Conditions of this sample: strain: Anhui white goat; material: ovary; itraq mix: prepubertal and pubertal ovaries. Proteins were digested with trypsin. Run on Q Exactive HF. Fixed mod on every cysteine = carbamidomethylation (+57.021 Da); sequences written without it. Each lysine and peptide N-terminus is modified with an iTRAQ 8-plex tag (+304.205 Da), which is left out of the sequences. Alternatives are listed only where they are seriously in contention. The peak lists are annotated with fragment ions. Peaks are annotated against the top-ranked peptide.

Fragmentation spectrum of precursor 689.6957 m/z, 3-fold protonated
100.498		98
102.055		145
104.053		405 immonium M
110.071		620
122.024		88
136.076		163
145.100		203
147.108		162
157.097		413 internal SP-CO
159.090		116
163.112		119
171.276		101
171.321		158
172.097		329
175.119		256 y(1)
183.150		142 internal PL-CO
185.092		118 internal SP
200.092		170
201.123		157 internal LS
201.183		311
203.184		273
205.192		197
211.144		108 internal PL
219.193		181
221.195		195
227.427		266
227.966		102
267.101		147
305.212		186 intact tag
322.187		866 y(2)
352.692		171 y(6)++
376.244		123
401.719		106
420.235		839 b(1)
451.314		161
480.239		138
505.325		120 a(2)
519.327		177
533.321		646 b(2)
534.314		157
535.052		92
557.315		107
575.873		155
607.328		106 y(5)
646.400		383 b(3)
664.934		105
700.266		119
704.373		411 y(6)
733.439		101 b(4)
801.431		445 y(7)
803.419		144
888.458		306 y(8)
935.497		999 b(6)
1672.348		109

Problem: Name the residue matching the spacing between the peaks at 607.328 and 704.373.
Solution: The residue matching the gap of 97.045 is proline (P), residue mass 97.053.

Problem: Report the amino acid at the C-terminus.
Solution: Arginine, i.e. R.

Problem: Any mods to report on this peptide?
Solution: None.

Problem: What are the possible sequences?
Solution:
* DLLSSDMISPPLGDFR (confidence 0.99)

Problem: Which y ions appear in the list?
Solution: y1, y2, y5, y6, y7 and y8.

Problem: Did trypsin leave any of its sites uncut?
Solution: Zero missed sites.

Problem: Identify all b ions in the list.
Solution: b1, b2, b3, b4 and b6.

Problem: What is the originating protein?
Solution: Cdc42 effector protein 2 (A0A8C2RNP6), residues 23 to 38; number of other genes with the same peptide: 1.